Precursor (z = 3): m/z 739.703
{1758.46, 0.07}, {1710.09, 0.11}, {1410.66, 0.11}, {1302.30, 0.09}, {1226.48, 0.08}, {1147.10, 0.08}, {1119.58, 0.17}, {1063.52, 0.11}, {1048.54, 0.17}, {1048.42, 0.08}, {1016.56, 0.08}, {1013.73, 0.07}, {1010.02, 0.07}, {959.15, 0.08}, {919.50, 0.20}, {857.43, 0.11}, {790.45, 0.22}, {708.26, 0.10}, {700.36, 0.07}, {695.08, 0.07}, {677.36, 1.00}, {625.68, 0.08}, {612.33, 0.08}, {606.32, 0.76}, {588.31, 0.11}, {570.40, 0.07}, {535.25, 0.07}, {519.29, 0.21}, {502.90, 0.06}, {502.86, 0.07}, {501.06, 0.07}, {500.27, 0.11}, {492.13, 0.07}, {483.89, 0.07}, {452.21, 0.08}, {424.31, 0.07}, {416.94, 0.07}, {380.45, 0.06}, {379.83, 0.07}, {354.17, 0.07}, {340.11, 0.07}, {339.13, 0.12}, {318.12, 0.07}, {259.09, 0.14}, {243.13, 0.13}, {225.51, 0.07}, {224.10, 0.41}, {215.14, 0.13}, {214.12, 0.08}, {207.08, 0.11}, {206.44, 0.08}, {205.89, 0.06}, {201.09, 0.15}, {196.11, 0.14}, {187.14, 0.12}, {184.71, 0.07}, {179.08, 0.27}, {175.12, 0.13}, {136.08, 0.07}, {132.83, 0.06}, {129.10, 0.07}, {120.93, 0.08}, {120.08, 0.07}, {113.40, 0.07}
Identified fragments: 175.12 (y1 +R); 519.29 (y5); 606.32 (y6 +S); 677.36 (y7 +A); 790.45 (y8 +L); 919.50 (y9 +E); 1048.54 (y10 +E); 1119.58 (y11 +A); 588.31 (y6-H2O); 224.10 (b2-H2O); 339.13 (b3-H2O); 340.11 (b3-NH3); 452.21 (b4-H2O); 1410.66 (b12-NH3); 214.12 (a2); 201.09 (int. AE); 215.14 (int. LE-CO); 243.13 (int. LE); 259.09 (int. EE); 500.27 (int. LEKE)
Hits: {"[Acetyl]-QADLEKEELAEELASSLSGR": "fairly high"}
Molecular formula: C92H153N25O38
Theoretical neutral mass: 2216.0808 Da
Bond coverage: 8 of 19
Neutral mass: 2216.087 Da

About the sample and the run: The sample was sourced from Homo sapiens. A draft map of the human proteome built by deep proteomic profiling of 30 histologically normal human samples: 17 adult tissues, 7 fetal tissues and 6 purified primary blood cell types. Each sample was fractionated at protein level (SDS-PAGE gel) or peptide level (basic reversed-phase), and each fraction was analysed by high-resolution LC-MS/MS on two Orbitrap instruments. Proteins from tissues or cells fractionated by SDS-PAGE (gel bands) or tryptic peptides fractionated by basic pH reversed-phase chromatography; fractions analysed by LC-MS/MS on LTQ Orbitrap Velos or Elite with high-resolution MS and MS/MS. Sample details: clinical group: histologically normal; time: adult; material: rectum; extract: SDS-PAGE gel protein fractionation; method: gel fractionation, LTQ Orbitrap Elite; fraction: 06. The protein sample was treated with trypsin for digestion. Ions fragmented via HCD.